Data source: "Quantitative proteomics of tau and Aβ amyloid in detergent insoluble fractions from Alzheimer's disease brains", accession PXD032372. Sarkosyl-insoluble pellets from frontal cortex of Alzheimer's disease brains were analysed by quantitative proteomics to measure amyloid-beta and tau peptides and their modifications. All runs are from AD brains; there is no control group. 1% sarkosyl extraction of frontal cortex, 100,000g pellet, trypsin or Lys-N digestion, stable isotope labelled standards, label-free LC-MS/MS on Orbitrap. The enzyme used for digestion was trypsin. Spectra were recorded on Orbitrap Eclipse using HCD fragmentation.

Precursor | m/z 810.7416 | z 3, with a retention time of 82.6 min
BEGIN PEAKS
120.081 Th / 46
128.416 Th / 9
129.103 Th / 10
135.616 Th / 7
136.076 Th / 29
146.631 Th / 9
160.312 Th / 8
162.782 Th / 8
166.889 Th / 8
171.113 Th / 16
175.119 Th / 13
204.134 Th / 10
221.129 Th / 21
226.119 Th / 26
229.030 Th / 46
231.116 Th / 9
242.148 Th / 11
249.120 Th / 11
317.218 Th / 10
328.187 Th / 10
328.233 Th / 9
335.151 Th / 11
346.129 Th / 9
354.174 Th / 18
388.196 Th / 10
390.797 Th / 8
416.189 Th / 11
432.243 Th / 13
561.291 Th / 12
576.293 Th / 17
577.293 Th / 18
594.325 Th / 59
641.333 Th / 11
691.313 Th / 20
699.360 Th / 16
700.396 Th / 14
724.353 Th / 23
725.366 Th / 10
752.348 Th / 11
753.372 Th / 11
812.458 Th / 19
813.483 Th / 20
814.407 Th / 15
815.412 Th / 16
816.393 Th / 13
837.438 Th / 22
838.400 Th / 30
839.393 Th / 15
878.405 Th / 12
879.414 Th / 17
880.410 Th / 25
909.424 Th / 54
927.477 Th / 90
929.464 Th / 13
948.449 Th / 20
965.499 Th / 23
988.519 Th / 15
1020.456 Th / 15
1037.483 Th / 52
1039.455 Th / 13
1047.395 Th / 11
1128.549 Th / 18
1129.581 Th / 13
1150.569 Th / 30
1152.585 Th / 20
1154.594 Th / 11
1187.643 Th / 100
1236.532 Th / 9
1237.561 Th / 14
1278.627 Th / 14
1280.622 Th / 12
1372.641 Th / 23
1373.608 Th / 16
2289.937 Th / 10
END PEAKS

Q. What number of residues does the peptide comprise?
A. Number of residues: 21.

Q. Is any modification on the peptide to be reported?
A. Yes. The peptide carries the following: carbamidomethylation on C20.

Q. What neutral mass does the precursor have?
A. Evaluating 3 × (m/z − 1.00728) gives 2429.203 Da.

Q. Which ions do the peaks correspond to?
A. 175.12 (y1 +R) | 335.15 (y2 +C[Carbamidomethyl]) | 576.29 (y4 +QL) | 691.31 (y5 +D) | 909.42 (y7 +AF) | 1037.48 (y8 +Q) | 1150.57 (y9 +I) | 1278.63 (y10 +Q) | 699.36 (b7) | 812.46 (b8 +L) | 927.48 (b9 +D) | 1152.59 (b11 +PQ) | 1128.55 (b20^2) | 1020.46 (y8-17) | 328.19 (internal VLD) | 354.17 (internal PQQ) | 120.08 (F immonium)

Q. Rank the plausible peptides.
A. KGTSEPVLDPQQIQAFDQLC[Carbamidomethyl]R
Est. probability: 0.99
Other candidates: none found
Likely co-fragmented peptide: FTDEYQLYEDIGK (2+), giving 204.13 (y2) | 317.22 (y3) | 432.24 (y4) | 561.29 (y5) | 724.35 (y6) | 837.44 (y7) | 965.50 (y8)